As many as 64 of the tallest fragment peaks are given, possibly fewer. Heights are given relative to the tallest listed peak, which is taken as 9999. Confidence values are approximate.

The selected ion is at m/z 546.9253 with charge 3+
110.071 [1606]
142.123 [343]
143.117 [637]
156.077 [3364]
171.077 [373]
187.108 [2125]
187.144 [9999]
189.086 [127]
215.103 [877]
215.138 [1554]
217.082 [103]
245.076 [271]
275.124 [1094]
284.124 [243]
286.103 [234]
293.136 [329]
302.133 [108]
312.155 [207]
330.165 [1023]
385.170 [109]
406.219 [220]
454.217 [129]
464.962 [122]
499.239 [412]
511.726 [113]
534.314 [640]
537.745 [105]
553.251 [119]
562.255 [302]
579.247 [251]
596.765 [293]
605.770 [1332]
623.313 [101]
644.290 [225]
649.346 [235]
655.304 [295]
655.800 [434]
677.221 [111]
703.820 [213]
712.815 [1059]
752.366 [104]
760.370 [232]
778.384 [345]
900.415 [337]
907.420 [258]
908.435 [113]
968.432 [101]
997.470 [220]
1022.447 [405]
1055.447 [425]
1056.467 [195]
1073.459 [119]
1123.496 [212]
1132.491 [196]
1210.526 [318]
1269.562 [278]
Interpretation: TLDVSTDEEDKIHH (99%)
Matched intensity: 85%; Backbone bonds with an ion: 12 of 13; Protein match: Intron Large complex component GCFC2 (GCFC2, P16383); Residues: 92-105; Organism: Homo sapiens
Marked peaks: 187.144 a2, 156.077 y1, 187.108 internal-VS, 110.071 immonium H, 215.138 b2, 605.770 y10++, 275.124 y2-H2O, 712.815 y12++, 330.165 b3, 215.103 internal-DV, 534.314 y4, 1022.447 y8, 171.077 internal-ST-H2O, 778.384 y6, 293.136 y2, 1210.526 y10, 562.255 y9++, 655.304 y11++, 596.765 y10-H2O++, 245.076 internal-DE, 907.420 y7, 284.124 internal-DVS-H2O, 649.346 y5, 760.370 y6-H2O, 406.219 y3, 703.820 y12-H2O++, 1123.496 y9, 312.155 b3-H2O, 454.217 y7++, 189.086 internal-ST, 553.251 y9-H2O++, 511.726 y8++, 302.133 internal-DVS, 217.082 internal-TD

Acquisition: In terms of species, the sample is from Homo sapiens. Precursors were fragmented using HCD.